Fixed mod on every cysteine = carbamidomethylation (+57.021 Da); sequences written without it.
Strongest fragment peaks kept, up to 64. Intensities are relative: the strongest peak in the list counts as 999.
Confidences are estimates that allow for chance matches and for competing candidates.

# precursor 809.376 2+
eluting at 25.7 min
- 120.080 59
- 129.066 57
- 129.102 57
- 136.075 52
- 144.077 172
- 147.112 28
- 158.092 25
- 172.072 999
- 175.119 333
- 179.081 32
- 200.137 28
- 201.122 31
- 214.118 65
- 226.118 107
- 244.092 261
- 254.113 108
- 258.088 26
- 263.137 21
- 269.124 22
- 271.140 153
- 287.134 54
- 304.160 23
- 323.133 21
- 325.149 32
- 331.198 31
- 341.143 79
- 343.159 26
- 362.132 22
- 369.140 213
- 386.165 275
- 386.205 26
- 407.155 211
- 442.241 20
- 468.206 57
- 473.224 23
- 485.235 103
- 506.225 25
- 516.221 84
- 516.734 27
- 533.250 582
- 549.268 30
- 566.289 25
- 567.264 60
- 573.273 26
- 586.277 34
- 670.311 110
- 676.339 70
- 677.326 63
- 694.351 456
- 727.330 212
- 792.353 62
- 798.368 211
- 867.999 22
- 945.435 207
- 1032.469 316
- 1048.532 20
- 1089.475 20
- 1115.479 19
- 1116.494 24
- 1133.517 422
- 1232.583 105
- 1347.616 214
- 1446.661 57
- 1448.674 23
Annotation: 175.119 [y1], 533.250 [y4], 670.311 [y5], 727.330 [y6], 798.368 [y7], 945.435 [y8], 473.224 [y8(2+)], 1032.469 [y9], 516.734 [y9(2+)], 1133.517 [y10], 567.264 [y10(2+)], 1232.583 [y11], 1347.616 [y12], 172.072 [b1], 271.140 [b2], 386.165 [b3], 485.235 [b4], 586.277 [b5], 158.092 [y1-NH3], 516.221 [y4-NH3], 1116.494 [y10-NH3], 254.113 [b2-NH3], 369.140 [b3-NH3], 468.206 [b4-NH3], 144.077 [a1], 129.066 [internal AG], 201.122 [internal VT], 120.080 [imm F]
Ranking:
- [+43.0058]-QVDVTSFAGHPCTR [0.99]
Chemical formula: C67H104N22O23S
Intensity explained: 71%
Taxon: Homo sapiens
Order not fixed by the main ion series: P11-T13

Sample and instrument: Sample species: Homo sapiens. Recorded for this sample: material: lung tissue; clinical group: adjacent non-tumor lung; method: label-free LC-MS/MS, Q Exactive, basic reversed-phase fractionation; fraction: bRPLC fraction 04. Proteolysis was carried out with trypsin. Precursors were fragmented using HCD.